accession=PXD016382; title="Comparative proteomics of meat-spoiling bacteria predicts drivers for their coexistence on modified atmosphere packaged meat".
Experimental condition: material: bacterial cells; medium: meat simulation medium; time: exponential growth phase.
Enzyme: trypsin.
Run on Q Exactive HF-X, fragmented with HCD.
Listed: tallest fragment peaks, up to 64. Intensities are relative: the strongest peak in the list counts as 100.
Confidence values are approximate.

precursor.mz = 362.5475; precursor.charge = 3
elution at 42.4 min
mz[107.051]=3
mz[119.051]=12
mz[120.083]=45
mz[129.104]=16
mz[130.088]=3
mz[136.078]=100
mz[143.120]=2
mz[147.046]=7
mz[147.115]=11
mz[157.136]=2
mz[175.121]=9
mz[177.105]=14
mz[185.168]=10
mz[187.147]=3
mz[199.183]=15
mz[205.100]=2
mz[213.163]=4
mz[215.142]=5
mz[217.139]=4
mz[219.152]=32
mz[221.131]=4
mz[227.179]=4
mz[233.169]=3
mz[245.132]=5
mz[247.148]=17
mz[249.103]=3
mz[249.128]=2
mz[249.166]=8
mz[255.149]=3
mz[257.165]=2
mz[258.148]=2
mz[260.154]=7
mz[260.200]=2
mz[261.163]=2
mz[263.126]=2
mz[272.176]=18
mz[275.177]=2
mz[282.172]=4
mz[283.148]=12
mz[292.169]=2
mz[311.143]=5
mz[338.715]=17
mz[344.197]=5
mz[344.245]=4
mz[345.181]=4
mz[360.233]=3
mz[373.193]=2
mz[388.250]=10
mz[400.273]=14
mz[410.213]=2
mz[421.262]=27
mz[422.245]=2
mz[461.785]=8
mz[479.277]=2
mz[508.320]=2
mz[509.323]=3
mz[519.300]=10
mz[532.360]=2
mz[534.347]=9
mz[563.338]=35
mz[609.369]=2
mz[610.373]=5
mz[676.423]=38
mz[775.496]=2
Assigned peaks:
- 120.08: immonium F
- 136.08: immonium Y
- 175.12: y1
- 185.17: internal VL-CO
- 213.16: internal VL
- 219.15: internal FV-CO
- 247.15: internal FV
- 255.15: y2-NH3
- 272.18: y2
- 282.17: y4++
- 283.15: a2
- 292.17: internal YK
- 311.14: b2
- 338.72: y5++
- 360.23: internal FVL
- 388.25: y6++
- 400.27: y3
- 410.21: b3
- 461.79: y7++
- 563.34: y4
- 676.42: y5
- 775.50: y6
First choice: YFVLYKPR, very high
Mods: none; Precursor mass error: +12.6 ppm; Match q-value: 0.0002; Stretches of unproven order: none